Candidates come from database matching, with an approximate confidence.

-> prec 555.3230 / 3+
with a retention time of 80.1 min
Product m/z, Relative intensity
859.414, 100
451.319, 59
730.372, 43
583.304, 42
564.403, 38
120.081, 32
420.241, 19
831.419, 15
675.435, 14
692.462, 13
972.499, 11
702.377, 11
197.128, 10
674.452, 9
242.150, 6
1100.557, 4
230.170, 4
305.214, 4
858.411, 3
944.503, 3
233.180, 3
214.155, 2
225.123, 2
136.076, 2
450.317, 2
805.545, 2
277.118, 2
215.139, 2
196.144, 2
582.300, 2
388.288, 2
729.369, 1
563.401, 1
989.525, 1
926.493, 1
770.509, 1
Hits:
1. (tmtpro)-DYFEIQIK(tmtpro) [99%]
Modified residues: a TMTpro tag on the N-terminus and a TMTpro tag on K8
Explained intensity: 92%
Bonds covered: 7 of 7
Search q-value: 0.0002
Residues whose order the peaks leave open: none
What each peak is: 451.319 y1 | 564.403 y2 | 692.462 y3 | 805.545 y4 | 420.241 b1 | 583.304 b2 | 730.372 b3 | 859.414 b4 | 972.499 b5 | 1100.557 b6 | 674.452 y3-H2O | 675.435 y3-NH3 | 702.377 a3 | 831.419 a4 | 944.503 a5 | 214.155 int IQ-CO | 242.150 int IQ | 277.118 int FE | 120.081 immonium F | 136.076 immonium Y | 305.214 intact tag

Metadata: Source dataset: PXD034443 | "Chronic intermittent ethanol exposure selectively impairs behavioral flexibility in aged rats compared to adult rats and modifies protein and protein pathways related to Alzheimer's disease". Species sampled: Rattus norvegicus. Recorded for this sample: material: hippocampus; time: aged (70 weeks old at start); tmt mix: ethanol gavage and water gavage rats; fraction: 17. Protease used: trypsin. Measured on Q Exactive HF.